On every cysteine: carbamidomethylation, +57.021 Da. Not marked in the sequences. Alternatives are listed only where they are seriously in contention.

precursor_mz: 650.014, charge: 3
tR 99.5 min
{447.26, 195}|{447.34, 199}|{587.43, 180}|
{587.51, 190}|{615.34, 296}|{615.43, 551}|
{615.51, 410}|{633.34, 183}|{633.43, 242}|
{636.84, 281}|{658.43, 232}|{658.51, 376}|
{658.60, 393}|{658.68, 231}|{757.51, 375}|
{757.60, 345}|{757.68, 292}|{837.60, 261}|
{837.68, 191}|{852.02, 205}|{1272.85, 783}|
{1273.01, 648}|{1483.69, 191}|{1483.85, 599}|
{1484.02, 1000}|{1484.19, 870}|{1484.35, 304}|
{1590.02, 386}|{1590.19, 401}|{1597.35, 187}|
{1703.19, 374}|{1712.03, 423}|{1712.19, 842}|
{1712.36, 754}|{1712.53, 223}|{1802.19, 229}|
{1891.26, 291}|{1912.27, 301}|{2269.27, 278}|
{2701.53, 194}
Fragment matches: 447.34 b4, 587.51 y5, 615.43 b6-H2O, 633.43 b6, 636.84 b13-H2O 2+, 658.60 y6, 757.51 y7, 852.02 b17 2+, 1272.85 b13-H2O, 1590.19 b16, 1703.19 b17, 1802.19 b18
Proposed peptides:
- FADIGEGLTEGTVAEVLVK (prob. 0.90)
PTMs: none
Formula: C87H142N20O30
Calculated monoisotopic mass: 1947.0201 Da
Matched intensity: 28%
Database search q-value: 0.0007
Residues whose order the peaks leave open: F1-I4, G5-E6, G7-T12, E15-V16

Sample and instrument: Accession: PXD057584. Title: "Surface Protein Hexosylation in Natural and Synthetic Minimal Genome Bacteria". The study covers Mycoplasmoides genitalium G37 and Mycoplasma mycoides subsp. capri str. GM12. Sample details: strain: JCVI-Syn3A; material: membrane-enriched cell fraction; genotype: synthetic minimal genome; medium: SP4 medium with 3 mg/mL maltose; time: stationary phase; extract: trypsin/Lys-C digest, C18 cleanup. Proteolysis was carried out with trypsin. The mass spectrometer used for acquisition was LTQ Orbitrap Velos Pro. Low-resolution MS/MS; allow 0.5 m/z on fragment masses.